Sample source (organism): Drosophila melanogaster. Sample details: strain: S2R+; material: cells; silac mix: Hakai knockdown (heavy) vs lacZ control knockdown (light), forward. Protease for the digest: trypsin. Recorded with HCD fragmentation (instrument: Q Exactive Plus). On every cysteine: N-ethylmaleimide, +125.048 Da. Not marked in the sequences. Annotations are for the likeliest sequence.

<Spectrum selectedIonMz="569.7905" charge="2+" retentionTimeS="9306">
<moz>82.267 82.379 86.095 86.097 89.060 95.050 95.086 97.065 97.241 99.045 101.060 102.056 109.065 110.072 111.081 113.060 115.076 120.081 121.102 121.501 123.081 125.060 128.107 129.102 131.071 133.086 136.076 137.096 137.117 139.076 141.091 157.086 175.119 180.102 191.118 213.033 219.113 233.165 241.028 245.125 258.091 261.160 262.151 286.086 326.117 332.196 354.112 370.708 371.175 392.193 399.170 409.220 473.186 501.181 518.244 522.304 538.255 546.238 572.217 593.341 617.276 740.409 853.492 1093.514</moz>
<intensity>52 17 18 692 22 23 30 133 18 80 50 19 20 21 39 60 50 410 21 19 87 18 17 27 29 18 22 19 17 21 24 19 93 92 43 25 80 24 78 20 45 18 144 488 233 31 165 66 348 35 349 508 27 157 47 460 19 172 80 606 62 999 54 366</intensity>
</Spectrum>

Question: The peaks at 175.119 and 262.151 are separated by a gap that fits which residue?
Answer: The peaks are 87.032 apart, matching serine (S) with residue mass 87.032.

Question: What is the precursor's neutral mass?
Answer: The calculation (m/z − 1.00728) × 2 returns 1137.566 Da.

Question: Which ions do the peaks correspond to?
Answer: 86.097: imm L/I, 120.081: imm F, 175.119: y1, 191.118: int FA-CO, 219.113: int FA, 233.165: int IF-CO, 245.125: y2-NH3, 258.091: a2, 261.160: int IF, 262.151: y2, 286.086: b2, 332.196: int IFA, 370.708: y6^2+, 371.175: a3, 392.193: y3-NH3, 399.170: b3, 409.220: y3, 518.244: a4, 522.304: y4, 546.238: b4, 593.341: y5, 617.276: b5, 740.409: y6, 853.492: y7

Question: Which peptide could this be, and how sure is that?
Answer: {"CGIFAIFSR": 0.99}